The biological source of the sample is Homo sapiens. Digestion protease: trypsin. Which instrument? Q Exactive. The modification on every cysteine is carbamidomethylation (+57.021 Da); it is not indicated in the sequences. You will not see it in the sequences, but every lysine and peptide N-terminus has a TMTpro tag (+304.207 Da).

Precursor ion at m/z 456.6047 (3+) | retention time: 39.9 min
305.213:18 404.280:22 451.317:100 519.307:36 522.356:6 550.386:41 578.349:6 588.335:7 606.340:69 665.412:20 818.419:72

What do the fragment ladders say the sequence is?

A precursor at m/z 456.6047 with charge 3+ means a neutral mass of 1366.792 Da.

y-ion series, C-terminus onward, starting at 19.018 (water plus a proton):
y1 451.317: +432.299 = K(+304.21)
y2 550.386: +99.069 = V
y3 665.412: +115.026 = D
MH+ - last y ion: 702.39 = a stretch that the mass alone does not identify

b ladder from the N-terminus, baseline proton = 1.007:
b1 404.280: +403.273 = V with the terminal +304.21
b2 519.307: +115.027 = D
b3 606.340: +87.033 = S
b5 818.419: +212.079 = tentatively D + P, order unknown
Delta mass, final b ion to full peptide (MH+ minus water): 531.37 = tentatively K(+304.21) + V, order unknown

b 606.340 plus y 665.412 differs from the neutral mass plus two protons by 97.05 = P

The peptide in the match is VDSPDVK, at 1366.795 Da by calculation.

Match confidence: almost certain
Marked peaks: y1+ at 451.32, y2+ at 550.39, y3+ at 665.41, b1+ at 404.28, b2+ at 519.31, b3+ at 606.34, b5+ at 818.42, b3-H2O+ at 588.34, a3+ at 578.35, tag ion at 305.21